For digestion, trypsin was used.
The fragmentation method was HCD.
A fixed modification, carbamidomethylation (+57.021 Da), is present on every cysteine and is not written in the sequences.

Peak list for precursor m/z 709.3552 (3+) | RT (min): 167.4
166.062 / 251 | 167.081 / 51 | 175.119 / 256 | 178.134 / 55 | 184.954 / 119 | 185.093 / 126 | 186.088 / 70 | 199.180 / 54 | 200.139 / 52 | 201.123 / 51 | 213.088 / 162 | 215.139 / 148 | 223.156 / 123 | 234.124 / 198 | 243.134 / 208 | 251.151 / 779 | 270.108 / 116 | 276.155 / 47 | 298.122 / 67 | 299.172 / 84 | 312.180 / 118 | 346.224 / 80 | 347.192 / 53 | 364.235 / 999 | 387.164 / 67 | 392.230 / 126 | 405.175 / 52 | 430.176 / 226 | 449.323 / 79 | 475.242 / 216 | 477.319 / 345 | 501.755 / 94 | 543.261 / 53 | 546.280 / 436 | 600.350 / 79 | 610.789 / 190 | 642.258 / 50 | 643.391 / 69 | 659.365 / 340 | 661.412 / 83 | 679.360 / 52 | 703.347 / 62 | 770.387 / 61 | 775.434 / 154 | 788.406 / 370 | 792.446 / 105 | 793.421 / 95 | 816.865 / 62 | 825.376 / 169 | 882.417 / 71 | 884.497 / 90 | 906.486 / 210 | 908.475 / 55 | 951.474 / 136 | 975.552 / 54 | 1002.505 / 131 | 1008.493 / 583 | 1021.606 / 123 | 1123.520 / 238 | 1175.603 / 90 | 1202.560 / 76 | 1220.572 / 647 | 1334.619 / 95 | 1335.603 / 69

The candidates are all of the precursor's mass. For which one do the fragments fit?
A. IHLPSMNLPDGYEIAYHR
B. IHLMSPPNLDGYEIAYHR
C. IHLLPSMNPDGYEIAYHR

IHLLPSMNPDGYEIAYHR, choice C. Matches (b and y ions) = 16 for A, 13 for B and 18 for C.

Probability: 0.99
Annotated peaks:
y1 +R	175.119
y2 +H	312.180
y3 +Y	475.242
y4 +A	546.280
y5 +I	659.365
y6 +E	788.406
y7 +Y	951.474
y8 +G	1008.493
y9 +D	1123.520
y10 +P	1220.572
y10(2+)	610.789
y11 +N	1334.619
y14(2+) +PSM	825.376
b2 +IH	251.151
b3 +L	364.235
b4 +L	477.319
b7 +PSM	792.446
b8 +N	906.486
y10-18	1202.560
y14-17(2+)	816.865
b3-18	346.224
b6-18	643.391
a2	223.156
a4	449.323
p-18(3+)	703.347
int PS-18	167.081
int PS	185.093
int PD	213.088
int EI-28	215.139
int EI	243.134
int PDG	270.108
int PSMN	430.176
int PSMNPD	642.258